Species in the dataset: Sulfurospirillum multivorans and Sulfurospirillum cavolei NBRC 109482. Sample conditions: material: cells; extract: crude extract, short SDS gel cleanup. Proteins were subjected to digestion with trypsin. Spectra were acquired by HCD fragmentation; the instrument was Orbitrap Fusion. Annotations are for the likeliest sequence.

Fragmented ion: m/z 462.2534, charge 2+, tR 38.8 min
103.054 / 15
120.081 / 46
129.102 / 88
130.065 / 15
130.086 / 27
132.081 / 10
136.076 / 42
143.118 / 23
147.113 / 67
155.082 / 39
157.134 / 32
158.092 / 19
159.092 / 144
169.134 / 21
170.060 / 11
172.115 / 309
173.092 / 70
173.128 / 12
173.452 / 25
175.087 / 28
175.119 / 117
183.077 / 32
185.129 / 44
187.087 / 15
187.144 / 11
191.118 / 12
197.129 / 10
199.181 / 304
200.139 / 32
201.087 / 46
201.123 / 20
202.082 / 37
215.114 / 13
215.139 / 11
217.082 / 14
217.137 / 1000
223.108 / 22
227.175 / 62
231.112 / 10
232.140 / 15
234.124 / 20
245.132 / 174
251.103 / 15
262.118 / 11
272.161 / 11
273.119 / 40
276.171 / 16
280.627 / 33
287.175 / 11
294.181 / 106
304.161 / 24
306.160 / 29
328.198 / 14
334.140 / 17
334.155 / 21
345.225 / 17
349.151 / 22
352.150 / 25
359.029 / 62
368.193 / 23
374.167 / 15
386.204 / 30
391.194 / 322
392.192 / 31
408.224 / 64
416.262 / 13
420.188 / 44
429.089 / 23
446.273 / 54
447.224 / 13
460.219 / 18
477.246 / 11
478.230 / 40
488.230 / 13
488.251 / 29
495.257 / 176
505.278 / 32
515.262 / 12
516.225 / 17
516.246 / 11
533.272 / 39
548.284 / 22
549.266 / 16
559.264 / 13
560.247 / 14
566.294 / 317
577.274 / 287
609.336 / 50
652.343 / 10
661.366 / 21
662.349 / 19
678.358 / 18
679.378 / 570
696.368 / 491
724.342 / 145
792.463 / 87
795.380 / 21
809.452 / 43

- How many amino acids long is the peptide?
  It contains 8 residues.

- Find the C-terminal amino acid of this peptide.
  Lysine, K.

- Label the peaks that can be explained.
  147.113 y1
294.181 y2
408.224 y3
495.257 y4
566.294 y5
679.378 y6
792.463 y7
245.132 b2
129.102 y1-H2O
130.086 y1-NH3
276.171 y2-H2O
391.194 y3-NH3
477.246 y4-H2O
478.230 y4-NH3
548.284 y5-H2O
549.266 y5-NH3
661.366 y6-H2O
662.349 y6-NH3
217.137 a2
157.134 internal IA-CO
185.129 internal IA
199.181 internal II-CO
202.082 internal SN
227.175 internal II
234.124 internal NF-CO
262.118 internal NF
272.161 internal IAS
273.119 internal ASN
349.151 internal SNF
386.204 internal IASN
420.188 internal ASNF
120.081 immonium F

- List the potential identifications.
  MIIASNFK
Match confidence: 99%
Not ruled out: none found

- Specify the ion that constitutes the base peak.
  The peak at m/z 217.137 is assigned to a2, which represents the first 2 residues (MI), charge 1+, minus CO.

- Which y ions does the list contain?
  y1, y2, y3, y4, y5, y6 and y7.